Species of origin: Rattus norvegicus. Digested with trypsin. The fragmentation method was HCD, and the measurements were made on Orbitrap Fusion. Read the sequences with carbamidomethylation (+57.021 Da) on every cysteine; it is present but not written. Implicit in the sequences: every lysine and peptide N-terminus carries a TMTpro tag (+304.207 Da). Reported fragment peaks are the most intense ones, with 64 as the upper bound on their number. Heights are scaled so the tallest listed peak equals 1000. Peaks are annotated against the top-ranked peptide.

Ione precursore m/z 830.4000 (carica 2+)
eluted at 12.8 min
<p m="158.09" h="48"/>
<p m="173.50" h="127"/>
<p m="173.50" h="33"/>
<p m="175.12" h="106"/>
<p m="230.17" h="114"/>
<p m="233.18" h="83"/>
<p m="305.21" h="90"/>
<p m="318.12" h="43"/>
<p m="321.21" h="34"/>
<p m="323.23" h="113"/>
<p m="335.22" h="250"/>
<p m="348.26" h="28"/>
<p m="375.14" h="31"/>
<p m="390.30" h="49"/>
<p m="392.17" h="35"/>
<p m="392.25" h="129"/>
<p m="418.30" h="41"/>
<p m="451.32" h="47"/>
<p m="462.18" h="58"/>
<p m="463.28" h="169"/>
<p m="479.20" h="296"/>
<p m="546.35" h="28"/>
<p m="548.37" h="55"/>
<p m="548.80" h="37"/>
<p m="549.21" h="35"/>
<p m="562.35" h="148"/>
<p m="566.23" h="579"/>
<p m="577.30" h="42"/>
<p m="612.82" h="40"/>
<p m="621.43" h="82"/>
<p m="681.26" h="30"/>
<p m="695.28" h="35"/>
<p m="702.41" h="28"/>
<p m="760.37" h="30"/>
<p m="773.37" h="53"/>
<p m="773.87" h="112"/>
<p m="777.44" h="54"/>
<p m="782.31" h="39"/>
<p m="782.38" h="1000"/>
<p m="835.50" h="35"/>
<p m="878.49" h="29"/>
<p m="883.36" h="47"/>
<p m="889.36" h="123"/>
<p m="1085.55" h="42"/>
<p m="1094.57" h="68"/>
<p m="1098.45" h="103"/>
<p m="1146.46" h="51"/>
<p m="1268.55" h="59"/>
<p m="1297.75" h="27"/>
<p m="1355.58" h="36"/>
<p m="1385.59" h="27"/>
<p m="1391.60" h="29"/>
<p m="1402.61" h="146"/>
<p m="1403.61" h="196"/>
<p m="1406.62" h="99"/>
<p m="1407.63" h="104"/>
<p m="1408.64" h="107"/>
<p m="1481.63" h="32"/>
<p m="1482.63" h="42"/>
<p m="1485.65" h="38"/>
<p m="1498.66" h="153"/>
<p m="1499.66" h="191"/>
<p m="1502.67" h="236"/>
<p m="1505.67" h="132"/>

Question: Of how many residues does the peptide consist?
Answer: The peptide is 13 residues long.

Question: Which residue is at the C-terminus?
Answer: Arginine, i.e. R.

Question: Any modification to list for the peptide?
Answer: No, none to report.

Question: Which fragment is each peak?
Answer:
175.12  y1+
392.17  y3+
479.20  y4+
566.23  y5+
681.26  y6+
782.31  y7+
883.36  y8+
1098.45  y10+
1268.55  y12+
392.25  b1+
463.28  b2+
562.35  b3+
777.44  b5+
878.49  b6+
1094.57  b8+
158.09  y1-NH3+
318.12  y2-NH3+
375.14  y3-NH3+
462.18  y4-NH3+
549.21  y5-NH3+
305.21  tag ion

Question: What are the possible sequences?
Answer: SAVSQTTDSSGCR (99%)

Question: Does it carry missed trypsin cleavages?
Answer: No missed sites.

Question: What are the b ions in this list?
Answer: b1, b2, b3, b5, b6 and b8.